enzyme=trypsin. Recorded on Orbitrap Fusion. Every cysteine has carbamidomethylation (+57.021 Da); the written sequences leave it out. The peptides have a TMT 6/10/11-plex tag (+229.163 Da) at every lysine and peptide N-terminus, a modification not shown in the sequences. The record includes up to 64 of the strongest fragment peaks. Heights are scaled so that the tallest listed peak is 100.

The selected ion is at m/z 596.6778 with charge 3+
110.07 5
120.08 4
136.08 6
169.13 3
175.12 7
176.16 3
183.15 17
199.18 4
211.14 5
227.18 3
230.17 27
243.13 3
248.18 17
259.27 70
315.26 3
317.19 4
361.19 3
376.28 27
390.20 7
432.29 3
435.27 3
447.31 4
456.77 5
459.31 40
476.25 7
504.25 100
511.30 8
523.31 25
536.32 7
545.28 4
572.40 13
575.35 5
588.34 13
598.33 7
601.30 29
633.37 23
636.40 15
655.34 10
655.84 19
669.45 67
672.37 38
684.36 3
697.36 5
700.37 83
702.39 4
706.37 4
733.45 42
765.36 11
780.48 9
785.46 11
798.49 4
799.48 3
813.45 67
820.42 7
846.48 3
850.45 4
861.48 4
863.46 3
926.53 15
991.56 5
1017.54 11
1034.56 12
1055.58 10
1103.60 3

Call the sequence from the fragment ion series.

Precursor (3+) at m/z 596.6778: neutral mass 1787.012 Da.

From the C-terminus, the y series, with water plus one proton (19.018) as its origin:
y1 376.28: +357.26 = K(+229.16)
y2 523.31: +147.03 = M(+15.99)
y3 636.40: +113.09 = L/I
y4 733.45: +97.05 = P
Beyond the last y ion, up to the whole peptide (MH+): 1054.57 = residues left unassigned

Reading from the N-terminal end, the b series starts at a proton (1.007):
b1 390.20: +389.19 = C(+57.02) with the terminal +229.16
b2 504.25: +114.05 = N
b3 601.30: +97.05 = P
b4 700.37: +99.07 = V
b5 813.45: +113.08 = L/I
b6 926.53: +113.08 = L/I
b7 1055.58: +129.05 = E

We match the spectrum to CNPVLLEPIM(ox)K, calculated mass 1787.009 Da. The masses do not tell L from I, so that choice is not read from the ladders.

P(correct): 99%
Peak identities: y1 376.28 | y2 523.31 | y3 636.40 | y4 733.45 | b1 390.20 | b2 504.25 | b3 601.30 | b4 700.37 | b5 813.45 | b6 926.53 | b7 1055.58 | y2-CH4SO 459.31 | y3-CH4SO 572.40 | y4-CH4SO 669.45 | y5-CH4SO 798.49 | y7-NH3^2 536.32 | a2 476.25 | a4 672.37 | a5 785.46 | p-CH4SO^3 575.35 | int. PI-CO 183.15 | int. LL-CO 199.18 | int. PI 211.14 | int. LL 227.18 | int. LE 243.13 | whole tag 230.17